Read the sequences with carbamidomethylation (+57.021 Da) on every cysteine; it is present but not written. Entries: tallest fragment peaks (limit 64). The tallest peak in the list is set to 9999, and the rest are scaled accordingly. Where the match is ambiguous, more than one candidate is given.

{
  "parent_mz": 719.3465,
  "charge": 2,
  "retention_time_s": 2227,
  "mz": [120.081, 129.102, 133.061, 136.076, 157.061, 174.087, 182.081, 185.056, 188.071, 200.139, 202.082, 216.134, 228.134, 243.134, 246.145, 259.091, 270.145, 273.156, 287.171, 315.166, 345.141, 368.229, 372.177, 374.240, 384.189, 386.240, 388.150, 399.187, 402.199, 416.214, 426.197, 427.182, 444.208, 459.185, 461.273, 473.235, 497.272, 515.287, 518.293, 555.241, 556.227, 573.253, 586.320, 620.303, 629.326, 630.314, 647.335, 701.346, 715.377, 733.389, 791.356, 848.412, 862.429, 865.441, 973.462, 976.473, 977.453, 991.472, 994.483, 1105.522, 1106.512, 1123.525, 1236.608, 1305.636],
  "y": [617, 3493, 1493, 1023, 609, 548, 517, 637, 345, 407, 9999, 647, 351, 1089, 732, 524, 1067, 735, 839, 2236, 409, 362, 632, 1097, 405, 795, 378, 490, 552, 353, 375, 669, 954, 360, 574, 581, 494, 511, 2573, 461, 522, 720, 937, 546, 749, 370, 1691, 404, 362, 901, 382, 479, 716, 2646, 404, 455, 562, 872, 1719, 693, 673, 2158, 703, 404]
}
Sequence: SNIEEFAEGSKIN
P(correct): 99%
Modified residues: none; Theoretical neutral mass: 1436.6783 Da; Precursor mass error: +0.1 ppm; Backbone bonds with an ion: 10 of 12; From protein: Heterogeneous nuclear ribonucleoprotein D-like (HNRNPDL, O14979); Protein positions: 127-139; Taxon: Homo sapiens; Precursor neutral mass: 1436.678 Da; Peptide ends: one end was not made by the enzyme
Peaks accounted for: {"b2": 202.082, "y8": 865.441, "y5": 518.293, "b3": 315.166, "y10": 1123.525, "y9": 994.483, "y6": 647.335, "y1": 133.061, "y3": 374.240, "IE internal": 243.134, "b4": 444.208, "a3": 287.171, "GSKI internal": 386.240, "y6-H2O": 629.326, "GSK internal": 273.156, "y2": 246.145, "b5": 573.253, "y11": 1236.608, "y10-H2O": 1105.522, "b4-NH3": 427.182, "SK internal": 216.134, "b2-NH3": 185.056, "IEE internal": 372.177, "Imm-F": 120.081, "y4": 461.273, "y9-NH3": 977.453, "EGSK internal": 402.199, "a2": 174.087, "EE internal": 259.091, "b5-NH3": 556.227, "y8-NH3": 848.412, "b5-H2O": 555.241, "y9-H2O": 976.473, "AEGS internal": 345.141, "y7-NH3": 701.346, "b12": 1305.636, "b7": 791.356, "b4-H2O": 426.197, "y6-NH3": 630.314, "a4": 416.214, "y2-H2O": 228.134}

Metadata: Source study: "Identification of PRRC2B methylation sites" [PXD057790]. The biological source of the sample is Homo sapiens. The digest was prepared with chymotrypsin. Setup: Q Exactive, HCD.